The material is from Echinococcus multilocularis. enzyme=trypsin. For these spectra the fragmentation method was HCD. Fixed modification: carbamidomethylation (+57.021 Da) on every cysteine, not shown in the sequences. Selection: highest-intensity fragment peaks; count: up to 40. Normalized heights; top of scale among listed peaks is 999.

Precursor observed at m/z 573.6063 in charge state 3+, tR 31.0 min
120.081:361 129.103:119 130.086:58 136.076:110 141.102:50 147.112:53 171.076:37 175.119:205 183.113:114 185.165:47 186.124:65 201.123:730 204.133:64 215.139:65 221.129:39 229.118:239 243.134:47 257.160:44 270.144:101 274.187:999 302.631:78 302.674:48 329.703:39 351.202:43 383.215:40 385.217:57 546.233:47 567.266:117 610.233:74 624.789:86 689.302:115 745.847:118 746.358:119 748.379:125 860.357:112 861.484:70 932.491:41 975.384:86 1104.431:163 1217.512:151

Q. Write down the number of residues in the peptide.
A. Length: 14 residues.

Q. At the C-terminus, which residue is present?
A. Arginine, i.e. R.

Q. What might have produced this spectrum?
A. DLIEDACEDRLDVR
Match probability: 99%

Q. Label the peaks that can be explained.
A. y1 175.12; a2 201.12; int. IE-CO 215.14; b2 229.12; int. IE 243.13; y2-NH3 257.16; y2 274.19; y5 2+ 329.70; int. DRL 385.22; y9 2+ 567.27; y10 2+ 624.79; y11 2+ 689.30; y12 2+ 745.85; b10 1217.51

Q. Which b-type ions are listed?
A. b2 and b10.

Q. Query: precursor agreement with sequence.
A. The calculated m/z comes out at 573.6053, for an error of +1.7 ppm.

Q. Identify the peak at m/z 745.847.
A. Identity of m/z 745.847: y12 2+ - the last 12 residues (IEDACEDRLDVR), charge 2+.

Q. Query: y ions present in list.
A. y1, y2, y5, y9, y10, y11 and y12.